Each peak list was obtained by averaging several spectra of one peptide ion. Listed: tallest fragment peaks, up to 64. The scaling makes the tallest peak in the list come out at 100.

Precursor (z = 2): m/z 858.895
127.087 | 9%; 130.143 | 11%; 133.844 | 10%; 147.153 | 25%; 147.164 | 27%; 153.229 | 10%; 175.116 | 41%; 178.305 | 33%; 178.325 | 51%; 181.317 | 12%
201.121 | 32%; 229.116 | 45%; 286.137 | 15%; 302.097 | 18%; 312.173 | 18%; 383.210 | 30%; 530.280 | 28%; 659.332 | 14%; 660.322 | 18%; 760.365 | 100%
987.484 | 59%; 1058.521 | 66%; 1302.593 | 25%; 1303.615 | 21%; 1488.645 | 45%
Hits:
#1 VEGEDEAQVTEFAHR, 0.99
Matched intensity: 71%
Backbone bonds with an ion: 10 of 14
Source protein: Phosphoglucosamine mutase (glmM, P31120)
Protein positions: 423-437
Organism: Escherichia coli
Residues the ladder does not order: V1-E2, D5-E6, Q8-V9, T10-E11
Annotation:
175.116	y1+
312.173	y2+
383.210	y3+
530.280	y4+
760.365	y6+
987.484	y8+
1058.521	y9+
1302.593	y11+
1488.645	y13+
229.116	b2+
286.137	b3+
201.121	a2+
302.097	GED internal
1303.615	y11+ iso1

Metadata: The sample is from Escherichia coli. The fragmentation method was HCD.